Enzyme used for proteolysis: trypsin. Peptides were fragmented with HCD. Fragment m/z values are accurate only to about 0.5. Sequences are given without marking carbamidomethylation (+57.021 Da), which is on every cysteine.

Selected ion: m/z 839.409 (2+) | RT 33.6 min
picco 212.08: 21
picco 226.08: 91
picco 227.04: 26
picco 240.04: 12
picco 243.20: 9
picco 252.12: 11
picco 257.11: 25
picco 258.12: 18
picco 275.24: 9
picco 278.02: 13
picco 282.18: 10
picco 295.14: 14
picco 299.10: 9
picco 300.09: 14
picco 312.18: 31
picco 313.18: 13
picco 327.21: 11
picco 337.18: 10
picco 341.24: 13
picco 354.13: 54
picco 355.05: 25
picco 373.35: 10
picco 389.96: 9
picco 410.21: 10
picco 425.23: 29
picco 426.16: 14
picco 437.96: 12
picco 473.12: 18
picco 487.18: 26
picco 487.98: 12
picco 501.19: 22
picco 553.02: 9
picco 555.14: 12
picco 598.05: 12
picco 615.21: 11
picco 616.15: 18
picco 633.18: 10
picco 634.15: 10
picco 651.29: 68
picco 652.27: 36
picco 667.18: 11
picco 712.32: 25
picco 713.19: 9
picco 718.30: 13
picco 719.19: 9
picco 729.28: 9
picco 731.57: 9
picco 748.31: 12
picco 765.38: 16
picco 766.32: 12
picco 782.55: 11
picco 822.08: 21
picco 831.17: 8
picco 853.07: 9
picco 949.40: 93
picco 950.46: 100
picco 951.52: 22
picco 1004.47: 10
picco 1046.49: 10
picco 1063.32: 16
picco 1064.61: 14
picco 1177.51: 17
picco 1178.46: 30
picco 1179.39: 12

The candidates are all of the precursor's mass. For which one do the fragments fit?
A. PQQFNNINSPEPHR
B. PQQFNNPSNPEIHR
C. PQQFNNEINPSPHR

Choice B (PQQFNNPSNPEIHR). Count the b and y ions that match: 9 for A, 12 for B and 9 for C.

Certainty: 99%
Labelled peaks: 226.08 is b2, 295.14 is y2-NH3, 312.18 is y2, 337.18 is b3-NH3, 354.13 is b3, 425.23 is y3, 473.12 is a4, 501.19 is b4, 615.21 is b5, 651.29 is y5, 652.27 is y5 M+1, 712.32 is b6-NH3, 713.19 is b6-NH3 M+1, 729.28 is b6, 748.31 is y6-NH3, 765.38 is y6, 949.40 is y8, 1046.49 is y9-NH3, 1177.51 is y10